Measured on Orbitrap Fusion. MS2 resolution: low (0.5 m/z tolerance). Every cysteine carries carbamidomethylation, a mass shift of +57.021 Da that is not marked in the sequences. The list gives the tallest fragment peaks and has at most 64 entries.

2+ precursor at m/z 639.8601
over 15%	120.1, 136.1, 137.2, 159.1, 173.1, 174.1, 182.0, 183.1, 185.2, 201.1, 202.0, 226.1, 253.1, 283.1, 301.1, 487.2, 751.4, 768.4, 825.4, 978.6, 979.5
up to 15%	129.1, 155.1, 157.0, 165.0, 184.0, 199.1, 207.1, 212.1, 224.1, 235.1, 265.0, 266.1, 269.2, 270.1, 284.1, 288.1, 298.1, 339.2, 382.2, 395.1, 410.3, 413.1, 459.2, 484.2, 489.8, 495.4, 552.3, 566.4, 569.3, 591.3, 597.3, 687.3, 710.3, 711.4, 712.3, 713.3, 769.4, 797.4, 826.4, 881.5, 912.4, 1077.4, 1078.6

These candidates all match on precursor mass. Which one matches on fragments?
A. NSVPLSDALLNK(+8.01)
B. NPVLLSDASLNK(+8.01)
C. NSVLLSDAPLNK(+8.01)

Answer: A
Per candidate, the matched b and y ions number 13 for A, 4 for B and 8 for C.

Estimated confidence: 0.99
Fragment annotation: y(1) (155.1) | y(2) (269.2) | y(3) (382.2) | y(4) (495.4) | y(5) (566.4) | y(7) (768.4) | y(8) (881.5) | y(9) (978.6) | y(9)^2+ (489.8) | y(10) (1077.4) | b(3) (301.1) | y(7)-NH3 (751.4) | b(3)-H2O (283.1) | y(7) isotope (769.4) | y(9) isotope (979.5) | y(10) isotope (1078.6)